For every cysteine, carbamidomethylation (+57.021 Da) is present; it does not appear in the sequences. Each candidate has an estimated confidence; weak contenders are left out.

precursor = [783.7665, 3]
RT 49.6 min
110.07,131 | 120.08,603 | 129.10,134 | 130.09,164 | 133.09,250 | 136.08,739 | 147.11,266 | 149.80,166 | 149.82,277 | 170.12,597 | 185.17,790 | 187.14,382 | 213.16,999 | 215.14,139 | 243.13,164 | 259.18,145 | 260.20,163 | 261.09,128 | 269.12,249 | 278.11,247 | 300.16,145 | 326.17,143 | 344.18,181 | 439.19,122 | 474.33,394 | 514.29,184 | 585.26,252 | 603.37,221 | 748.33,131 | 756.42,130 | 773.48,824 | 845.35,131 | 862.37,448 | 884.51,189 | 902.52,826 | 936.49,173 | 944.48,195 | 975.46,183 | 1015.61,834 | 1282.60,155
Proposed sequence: VLFPGNSTQYNILEGLEK(hib)LK
Estimated probability: 0.40
Measured neutral mass: 2348.278 Da
Fragment annotation:
110.07,131 (unassigned) | 120.08,603 (F immonium) | 129.10,134 (y1-H2O) | 130.09,164 (y1-NH3) | 133.09,250 (unassigned) | 136.08,739 (Y immonium) | 147.11,266 (y1) | 149.80,166 (unassigned) | 149.82,277 (unassigned) | 170.12,597 (unassigned) | 185.17,790 (a2) | 187.14,382 (unassigned) | 213.16,999 (b2) | 215.14,139 (internal LE-CO) | 243.13,164 (internal LE) | 259.18,145 (unassigned) | 260.20,163 (y2) | 261.09,128 (unassigned) | 269.12,249 (internal PGN) | 278.11,247 (internal YN) | 300.16,145 (internal LEG) | 326.17,143 (internal EK(hib)-H2O) | 344.18,181 (internal EK(hib)) | 439.19,122 (unassigned) | 474.33,394 (y3) | 514.29,184 (internal GLEK(hib)) | 585.26,252 (internal PGNSTQ) | 603.37,221 (y4) | 748.33,131 (unassigned) | 756.42,130 (unassigned) | 773.48,824 (y6) | 845.35,131 (unassigned) | 862.37,448 (unassigned) | 884.51,189 (y7-H2O) | 902.52,826 (y7) | 936.49,173 (unassigned) | 944.48,195 (b9) | 975.46,183 (unassigned) | 1015.61,834 (y8) | 1282.60,155 (unassigned)

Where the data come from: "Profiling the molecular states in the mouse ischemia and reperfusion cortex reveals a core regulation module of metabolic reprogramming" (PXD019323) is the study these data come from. This one is from Mus musculus. Digestion protease: trypsin. Spectra were recorded on Q Exactive Plus using HCD fragmentation.